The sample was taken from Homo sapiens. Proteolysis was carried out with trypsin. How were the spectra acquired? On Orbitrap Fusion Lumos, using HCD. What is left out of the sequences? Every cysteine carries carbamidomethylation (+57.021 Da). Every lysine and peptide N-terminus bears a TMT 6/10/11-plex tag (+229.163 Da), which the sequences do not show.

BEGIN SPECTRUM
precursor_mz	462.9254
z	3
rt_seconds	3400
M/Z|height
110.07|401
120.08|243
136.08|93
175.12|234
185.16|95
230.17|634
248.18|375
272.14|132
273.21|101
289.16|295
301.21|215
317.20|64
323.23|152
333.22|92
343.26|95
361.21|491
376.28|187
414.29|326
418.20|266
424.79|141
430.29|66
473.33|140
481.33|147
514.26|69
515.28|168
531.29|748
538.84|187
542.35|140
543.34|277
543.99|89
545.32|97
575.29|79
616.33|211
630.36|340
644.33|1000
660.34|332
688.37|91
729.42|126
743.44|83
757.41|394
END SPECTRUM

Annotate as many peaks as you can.
175.12 y1
289.16 y2
418.20 y3
531.29 y4
630.36 y5
743.44 y6
361.21 b1
515.28 b3
644.33 b4
757.41 b5
272.14 y2-17
514.26 y4-17
333.22 a1
616.33 a4
729.42 a5
230.17 intact tag

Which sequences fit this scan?
MPGELVLENR
How sure: 0.99

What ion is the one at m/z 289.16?
That's y2 at m/z 289.16, in other words the last 2 residues (NR), charge 1+.